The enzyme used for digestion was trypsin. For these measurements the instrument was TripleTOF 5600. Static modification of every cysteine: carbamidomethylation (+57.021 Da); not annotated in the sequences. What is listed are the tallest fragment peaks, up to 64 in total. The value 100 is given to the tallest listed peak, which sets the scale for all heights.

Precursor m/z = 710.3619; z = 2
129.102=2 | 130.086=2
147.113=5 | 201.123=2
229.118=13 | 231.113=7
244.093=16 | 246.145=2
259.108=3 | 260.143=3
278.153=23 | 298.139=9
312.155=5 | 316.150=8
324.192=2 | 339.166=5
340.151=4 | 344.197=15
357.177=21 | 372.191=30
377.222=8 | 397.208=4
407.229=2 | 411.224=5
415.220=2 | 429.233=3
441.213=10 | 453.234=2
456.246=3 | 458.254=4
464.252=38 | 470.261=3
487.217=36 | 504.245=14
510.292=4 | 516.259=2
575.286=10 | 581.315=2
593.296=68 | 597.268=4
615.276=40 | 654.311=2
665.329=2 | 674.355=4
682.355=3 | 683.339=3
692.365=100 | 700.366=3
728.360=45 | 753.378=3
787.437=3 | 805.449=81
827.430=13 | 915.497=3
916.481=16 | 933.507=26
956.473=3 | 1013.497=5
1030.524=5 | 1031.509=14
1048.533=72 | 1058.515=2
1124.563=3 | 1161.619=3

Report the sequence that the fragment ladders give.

A precursor at m/z 710.3619 with charge 2+ means a neutral mass of 1418.709 Da.

y-ion series, C-terminus onward, starting at 19.018 (water plus a proton):
y1 147.113: +128.095 = K
y2 278.153: +131.040 = M
y3 377.222: +99.069 = V
y4 464.252: +87.030 = S
y5 593.296: +129.044 = E
y6 692.365: +99.069 = V
y7 805.449: +113.084 = L/I
y8 933.507: +128.058 = Q
y9 1048.533: +115.026 = D
y10 1161.619: +113.086 = L/I
How far from the last y ion to MH+? 258.10 = possibly E + E

Here is the b series, read from the N-terminus and starting from a proton (1.007):
b2 259.108: +258.101 = possibly E + E
b3 372.191: +113.083 = L/I
b4 487.217: +115.026 = D
b5 615.276: +128.059 = Q
b6 728.360: +113.084 = L/I
b7 827.430: +99.070 = V
b8 956.473: +129.043 = E

Combined: [gap 258.101]LDQLVESVMK. These steps give only the mass of each gap. Mass does not tell L from I, so L stands for either.

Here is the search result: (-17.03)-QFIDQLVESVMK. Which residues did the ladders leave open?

Gap 258.101 -> (-17.03)-QF (258.100)
The peptide's calculated mass is 1418.712 Da.

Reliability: secure
Peak identities: 147.113 y1; 278.153 y2; 377.222 y3; 464.252 y4; 593.296 y5; 692.365 y6; 805.449 y7; 933.507 y8; 1048.533 y9; 1161.619 y10; 581.315 y10++; 259.108 b2; 372.191 b3; 487.217 b4; 615.276 b5; 728.360 b6; 827.430 b7; 956.473 b8; 129.102 y1-H2O; 130.086 y1-NH3; 260.143 y2-H2O; 575.286 y5-H2O; 674.355 y6-H2O; 787.437 y7-H2O; 915.497 y8-H2O; 916.481 y8-NH3; 458.254 y8-H2O++; 1030.524 y9-H2O; 1031.509 y9-NH3; 516.259 y9-NH3++; 597.268 b5-H2O; 1124.563 b10-H2O; 231.113 a2; 344.197 a3; 700.366 a6; 201.123 internal ID-CO; 229.118 internal ID; 244.093 internal DQ; 298.139 internal VES-H2O; 316.150 internal VES; 357.177 internal IDQ; 415.220 internal VESV; 429.233 internal LVES; 456.246 internal DQLV; 470.261 internal IDQL; 504.245 internal FIDQ